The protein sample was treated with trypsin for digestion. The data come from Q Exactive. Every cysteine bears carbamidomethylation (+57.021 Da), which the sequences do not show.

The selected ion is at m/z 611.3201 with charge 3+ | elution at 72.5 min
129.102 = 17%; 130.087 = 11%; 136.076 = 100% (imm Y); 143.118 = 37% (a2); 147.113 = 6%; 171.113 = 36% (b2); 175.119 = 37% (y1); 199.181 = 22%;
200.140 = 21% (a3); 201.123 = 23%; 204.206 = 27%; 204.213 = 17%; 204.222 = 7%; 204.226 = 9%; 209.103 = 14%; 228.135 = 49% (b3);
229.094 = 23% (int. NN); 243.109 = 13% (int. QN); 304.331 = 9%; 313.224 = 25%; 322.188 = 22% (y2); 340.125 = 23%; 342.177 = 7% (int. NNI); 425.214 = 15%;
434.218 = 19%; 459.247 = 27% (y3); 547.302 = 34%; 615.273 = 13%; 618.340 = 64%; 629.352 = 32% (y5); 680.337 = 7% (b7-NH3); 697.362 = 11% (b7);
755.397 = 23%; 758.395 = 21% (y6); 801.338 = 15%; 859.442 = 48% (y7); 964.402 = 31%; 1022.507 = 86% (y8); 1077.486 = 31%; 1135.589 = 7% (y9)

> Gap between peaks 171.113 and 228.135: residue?
A gap of 57.022 fits glycine (G), residue mass 57.021.

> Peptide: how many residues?
Number of residues: 16.

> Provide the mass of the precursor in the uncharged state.
1830.938 Da, found by subtracting 1.00728 from the m/z and multiplying the difference by 3.

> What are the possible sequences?
IGGIQNNIYTEGLHFR, 0.99

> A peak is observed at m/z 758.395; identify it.
The identity of the m/z 758.395 peak is y6: the last 6 residues (EGLHFR), charge 1+.

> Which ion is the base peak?
m/z 136.076 corresponds to imm Y, i.e. the immonium ion of tyrosine.